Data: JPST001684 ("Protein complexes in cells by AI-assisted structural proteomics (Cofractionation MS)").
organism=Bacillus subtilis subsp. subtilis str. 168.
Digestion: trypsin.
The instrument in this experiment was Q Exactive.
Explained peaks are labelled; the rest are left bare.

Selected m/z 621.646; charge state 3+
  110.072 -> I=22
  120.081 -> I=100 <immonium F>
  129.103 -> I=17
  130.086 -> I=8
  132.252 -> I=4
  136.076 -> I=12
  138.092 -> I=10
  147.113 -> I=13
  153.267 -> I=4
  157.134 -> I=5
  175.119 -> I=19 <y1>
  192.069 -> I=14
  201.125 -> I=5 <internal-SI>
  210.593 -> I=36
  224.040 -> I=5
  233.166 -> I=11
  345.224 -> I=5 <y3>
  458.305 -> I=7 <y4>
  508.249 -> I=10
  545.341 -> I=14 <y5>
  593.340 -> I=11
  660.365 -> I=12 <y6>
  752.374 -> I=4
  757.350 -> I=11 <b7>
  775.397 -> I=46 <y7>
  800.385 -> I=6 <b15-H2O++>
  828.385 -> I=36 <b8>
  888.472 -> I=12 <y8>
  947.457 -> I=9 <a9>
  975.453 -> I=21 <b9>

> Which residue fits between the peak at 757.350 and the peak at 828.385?
The gap comes to 71.035. The residue that fits is alanine (A), residue mass 71.037.

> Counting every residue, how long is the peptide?
It contains 17 residues.

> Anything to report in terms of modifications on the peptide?
Negative.

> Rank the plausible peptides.
ARLDDEGAFIDDSIVAR (99%)